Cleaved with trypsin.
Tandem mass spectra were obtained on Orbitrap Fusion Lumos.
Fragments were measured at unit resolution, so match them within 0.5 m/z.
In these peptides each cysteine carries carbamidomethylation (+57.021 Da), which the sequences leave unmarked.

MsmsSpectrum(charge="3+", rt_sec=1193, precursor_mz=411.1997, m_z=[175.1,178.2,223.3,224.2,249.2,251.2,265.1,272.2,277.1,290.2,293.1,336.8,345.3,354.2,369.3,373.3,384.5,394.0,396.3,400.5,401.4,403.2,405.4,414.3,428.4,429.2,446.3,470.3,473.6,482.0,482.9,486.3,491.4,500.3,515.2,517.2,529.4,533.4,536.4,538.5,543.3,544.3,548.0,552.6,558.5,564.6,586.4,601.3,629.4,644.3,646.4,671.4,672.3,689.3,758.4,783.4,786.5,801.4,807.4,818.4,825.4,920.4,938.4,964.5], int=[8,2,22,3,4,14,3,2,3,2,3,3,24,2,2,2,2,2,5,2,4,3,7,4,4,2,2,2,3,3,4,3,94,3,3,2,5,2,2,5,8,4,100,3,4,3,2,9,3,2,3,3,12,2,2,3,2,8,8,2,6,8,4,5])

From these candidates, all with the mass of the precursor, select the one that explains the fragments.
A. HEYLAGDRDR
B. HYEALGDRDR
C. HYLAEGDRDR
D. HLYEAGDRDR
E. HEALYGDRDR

Best fit: D
Matched b and y ions stand at 15 for A, 11 for B, 11 for C, 17 for D and 10 for E.

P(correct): 99%
Fragment ions:
- y1, 175.1
- b2, 251.2
- y2, 290.2
- y6 2+, 345.3
- b3, 414.3
- y3, 446.3
- y8 2+, 491.4
- b9 2+, 529.4
- b4, 543.3
- y9 2+, 548.0
- y5-NH3, 601.3
- y6-NH3, 672.3
- y6, 689.3
- y7-NH3, 801.4
- y7, 818.4